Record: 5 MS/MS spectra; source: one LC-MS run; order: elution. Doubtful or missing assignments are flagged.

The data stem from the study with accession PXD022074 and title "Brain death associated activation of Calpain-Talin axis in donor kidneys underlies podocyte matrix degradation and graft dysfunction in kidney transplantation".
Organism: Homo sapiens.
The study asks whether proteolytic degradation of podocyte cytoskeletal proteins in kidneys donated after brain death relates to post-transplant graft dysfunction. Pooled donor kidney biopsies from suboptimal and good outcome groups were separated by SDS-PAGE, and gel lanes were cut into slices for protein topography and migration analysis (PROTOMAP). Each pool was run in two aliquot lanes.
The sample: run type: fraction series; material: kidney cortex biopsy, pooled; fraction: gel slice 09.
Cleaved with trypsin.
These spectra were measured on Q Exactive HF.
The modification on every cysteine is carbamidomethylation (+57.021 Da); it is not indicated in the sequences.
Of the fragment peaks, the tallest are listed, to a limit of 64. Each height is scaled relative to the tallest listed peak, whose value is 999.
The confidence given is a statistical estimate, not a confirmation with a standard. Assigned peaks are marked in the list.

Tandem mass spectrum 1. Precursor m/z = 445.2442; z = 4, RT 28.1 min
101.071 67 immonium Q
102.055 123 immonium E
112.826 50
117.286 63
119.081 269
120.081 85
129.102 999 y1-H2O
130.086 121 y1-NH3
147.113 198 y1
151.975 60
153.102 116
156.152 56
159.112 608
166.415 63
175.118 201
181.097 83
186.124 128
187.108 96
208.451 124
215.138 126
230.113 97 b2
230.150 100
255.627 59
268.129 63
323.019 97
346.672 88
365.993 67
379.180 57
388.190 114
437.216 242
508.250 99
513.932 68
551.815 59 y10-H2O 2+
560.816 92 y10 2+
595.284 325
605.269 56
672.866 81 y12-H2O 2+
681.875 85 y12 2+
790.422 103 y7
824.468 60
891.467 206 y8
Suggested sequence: TQSVEITKTDTEGKIK - 0.90
PTMs: none
Chemical formula: C75H132N20O29
Precursor error: +0.4 ppm

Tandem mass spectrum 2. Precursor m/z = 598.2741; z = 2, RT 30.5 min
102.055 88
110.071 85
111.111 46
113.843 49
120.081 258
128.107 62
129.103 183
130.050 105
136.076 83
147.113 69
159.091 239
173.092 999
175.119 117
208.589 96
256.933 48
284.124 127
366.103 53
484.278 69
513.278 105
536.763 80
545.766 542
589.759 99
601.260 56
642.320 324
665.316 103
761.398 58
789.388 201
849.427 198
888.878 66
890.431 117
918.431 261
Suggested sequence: unassigned

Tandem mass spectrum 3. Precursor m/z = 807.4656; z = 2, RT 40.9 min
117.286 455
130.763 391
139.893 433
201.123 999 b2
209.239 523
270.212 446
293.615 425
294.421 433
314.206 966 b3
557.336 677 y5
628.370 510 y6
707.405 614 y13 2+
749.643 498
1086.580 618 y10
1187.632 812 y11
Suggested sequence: SILLTSQDKAPSVVR - 0.90
PTMs: none
Chemical formula: C70H124N20O23
Precursor error: +1.1 ppm

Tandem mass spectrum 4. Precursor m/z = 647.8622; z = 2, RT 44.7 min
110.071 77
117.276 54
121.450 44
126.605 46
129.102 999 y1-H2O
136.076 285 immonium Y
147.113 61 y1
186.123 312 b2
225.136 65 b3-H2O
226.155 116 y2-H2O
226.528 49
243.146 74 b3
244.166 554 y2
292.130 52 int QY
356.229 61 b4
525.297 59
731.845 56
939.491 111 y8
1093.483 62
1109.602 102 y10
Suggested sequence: GKGLGYAQYLPK - 0.90
PTMs: none
Chemical formula: C61H95N15O16
Precursor error: +1.3 ppm

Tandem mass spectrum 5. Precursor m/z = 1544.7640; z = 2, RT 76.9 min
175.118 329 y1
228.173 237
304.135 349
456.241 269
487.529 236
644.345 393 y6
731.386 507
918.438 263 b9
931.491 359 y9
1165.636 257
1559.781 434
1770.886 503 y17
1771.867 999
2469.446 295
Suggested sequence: M[Oxidation]GVEAVMALLEGTPDTPACVVSLSGNQAVR - 0.45; else MGVEAVM[Oxidation]ALLEGTPDTPACVVSLSGNQAVR - 0.15
These differ only in where the modification sits.